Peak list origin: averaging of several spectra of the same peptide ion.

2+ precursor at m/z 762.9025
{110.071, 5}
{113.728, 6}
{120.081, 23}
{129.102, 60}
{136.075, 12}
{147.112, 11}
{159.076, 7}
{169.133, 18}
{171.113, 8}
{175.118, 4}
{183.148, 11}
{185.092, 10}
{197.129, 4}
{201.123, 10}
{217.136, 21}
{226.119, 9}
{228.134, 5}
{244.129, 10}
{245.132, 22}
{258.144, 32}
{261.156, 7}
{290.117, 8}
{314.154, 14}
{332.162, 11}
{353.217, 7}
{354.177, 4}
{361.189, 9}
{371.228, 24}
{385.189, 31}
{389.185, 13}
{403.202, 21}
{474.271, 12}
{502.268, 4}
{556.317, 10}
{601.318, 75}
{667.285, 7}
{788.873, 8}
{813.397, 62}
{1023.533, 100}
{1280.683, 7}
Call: LMSAVPIPDPDLEK (confidence 0.99)
Modifications: none
Chemical formula: C68H113N15O22S
Cleavages seen: 7 of 13
Protein's organism: Escherichia coli
Residues the ladder does not order: L1-M2, P6-I7, P8-D9, P10-E13
Explained peaks: y1+ at 147.112 | y5+ at 601.318 | y7+ at 813.397 | y9+ at 1023.533 | b2+ at 245.132 | b3+ at 332.162 | b4+ at 403.202 | b5+ at 502.268 | y1-H2O+ at 129.102 | y2-H2O+ at 258.144 | y3-H2O+ at 371.228 | b3-H2O+ at 314.154 | b4-H2O+ at 385.189 | a2+ at 217.136 | a5+ at 474.271 | SA internal at 159.076 | VP-CO internal at 169.133 | AV internal at 171.113 | VP internal at 197.129 | MSA internal at 290.117 | MSAV internal at 389.185 | PDPDLE internal at 667.285

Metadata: The sample was taken from Escherichia coli. Fragmentation was done with HCD.